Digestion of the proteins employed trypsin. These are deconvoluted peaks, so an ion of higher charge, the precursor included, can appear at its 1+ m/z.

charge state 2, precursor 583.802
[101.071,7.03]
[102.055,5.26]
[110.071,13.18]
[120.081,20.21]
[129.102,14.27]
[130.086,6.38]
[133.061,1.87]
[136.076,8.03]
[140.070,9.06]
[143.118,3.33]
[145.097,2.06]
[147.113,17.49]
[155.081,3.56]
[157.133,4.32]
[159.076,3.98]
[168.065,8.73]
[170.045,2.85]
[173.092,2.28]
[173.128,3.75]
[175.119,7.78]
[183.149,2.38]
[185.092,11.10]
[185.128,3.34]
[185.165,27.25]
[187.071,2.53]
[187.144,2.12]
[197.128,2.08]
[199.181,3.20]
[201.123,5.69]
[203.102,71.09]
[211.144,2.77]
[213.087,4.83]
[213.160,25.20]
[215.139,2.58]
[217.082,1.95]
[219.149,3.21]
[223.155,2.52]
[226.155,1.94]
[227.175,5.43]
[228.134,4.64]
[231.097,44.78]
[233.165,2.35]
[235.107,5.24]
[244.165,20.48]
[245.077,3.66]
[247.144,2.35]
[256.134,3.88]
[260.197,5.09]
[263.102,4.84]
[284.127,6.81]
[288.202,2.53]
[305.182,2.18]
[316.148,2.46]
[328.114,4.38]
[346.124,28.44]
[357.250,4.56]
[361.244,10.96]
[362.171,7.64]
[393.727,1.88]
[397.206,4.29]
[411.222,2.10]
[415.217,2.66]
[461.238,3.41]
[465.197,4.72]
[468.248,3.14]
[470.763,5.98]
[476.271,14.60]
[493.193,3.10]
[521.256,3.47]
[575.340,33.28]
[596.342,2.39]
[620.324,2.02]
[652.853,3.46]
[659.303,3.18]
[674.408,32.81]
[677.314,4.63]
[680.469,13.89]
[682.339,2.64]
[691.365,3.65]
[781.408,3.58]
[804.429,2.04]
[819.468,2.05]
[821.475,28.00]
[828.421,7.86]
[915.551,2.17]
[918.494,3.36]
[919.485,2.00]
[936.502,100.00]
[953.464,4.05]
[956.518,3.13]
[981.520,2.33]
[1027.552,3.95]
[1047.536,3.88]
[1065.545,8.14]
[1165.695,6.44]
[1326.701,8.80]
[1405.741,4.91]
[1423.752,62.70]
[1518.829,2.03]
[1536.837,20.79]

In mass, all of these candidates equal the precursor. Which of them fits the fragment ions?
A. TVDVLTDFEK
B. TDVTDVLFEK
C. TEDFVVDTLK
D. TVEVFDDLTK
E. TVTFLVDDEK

Answer: C
The b and y ions that match come to 5 for A, 4 for B, 12 for C, 5 for D and 3 for E.

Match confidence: secure
Marked peaks: 147.113 (y1), 260.197 (y2), 361.244 (y3), 476.271 (y4), 575.340 (y5), 674.408 (y6), 821.475 (y7), 936.502 (y8), 1065.545 (y9), 231.097 (b2), 346.124 (b3), 493.193 (b4), 129.102 (y1-H2O), 130.086 (y1-NH3), 918.494 (y8-H2O), 919.485 (y8-NH3), 1047.536 (y9-H2O), 213.087 (b2-H2O), 328.114 (b3-H2O), 203.102 (a2), 465.197 (a4), 187.144 (internal TL-CO), 197.128 (internal TL-H2O), 215.139 (internal TL), 217.082 (internal DT), 219.149 (internal FV-CO), 235.107 (internal DF-CO), 245.077 (internal ED), 247.144 (internal FV), 263.102 (internal DF), 316.148 (internal VDT), 362.171 (internal DFV), 415.217 (internal VVDT), 461.238 (internal DFVV), 102.055 (immonium E), 120.081 (immonium F)